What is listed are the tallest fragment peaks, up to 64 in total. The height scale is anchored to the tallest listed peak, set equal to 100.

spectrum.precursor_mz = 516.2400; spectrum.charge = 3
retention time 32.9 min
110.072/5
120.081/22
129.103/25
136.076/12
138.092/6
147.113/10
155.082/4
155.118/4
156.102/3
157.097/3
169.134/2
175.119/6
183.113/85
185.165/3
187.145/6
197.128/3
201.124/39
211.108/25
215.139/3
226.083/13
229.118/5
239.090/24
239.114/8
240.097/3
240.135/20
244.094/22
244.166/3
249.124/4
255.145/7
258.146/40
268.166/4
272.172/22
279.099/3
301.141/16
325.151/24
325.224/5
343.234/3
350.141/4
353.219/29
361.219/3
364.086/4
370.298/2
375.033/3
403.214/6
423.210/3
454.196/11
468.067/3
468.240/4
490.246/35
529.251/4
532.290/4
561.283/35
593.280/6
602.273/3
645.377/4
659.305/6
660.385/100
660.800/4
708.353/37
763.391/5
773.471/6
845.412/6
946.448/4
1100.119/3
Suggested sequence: EVNEQTHFASMPR via the M+1 peak [90%]
PTMs: none | Formula: C65H100N20O22S | Calculated mass: 1544.7042 Da | Explained intensity: 37% | Bonds covered: 8 of 12 | From protein: NF-kappa-B-repressing factor (NKRF, O15226) | Residues: 82-94 | Organism: Homo sapiens | Order not fixed by the main ion series: E1-V2, N3-T6
Identified fragments: 175.12 [y1]; 272.17 [y2]; 403.21 [y3]; 490.25 [y4]; 561.28 [y5]; 708.35 [y6]; 845.41 [y7]; 423.21 [y7^2]; 659.31 [y11^2]; 229.12 [b2]; 255.15 [y2-NH3]; 529.25 [y9-NH3^2]; 593.28 [y10-H2O^2]; 211.11 [b2-H2O]; 325.15 [b3-H2O]; 454.20 [b4-H2O]; 201.12 [a2]; 110.07 [H immonium]; 120.08 [F immonium]

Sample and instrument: Material from Homo sapiens was analysed. The digestion used trypsin. Precursor fragmentation: HCD.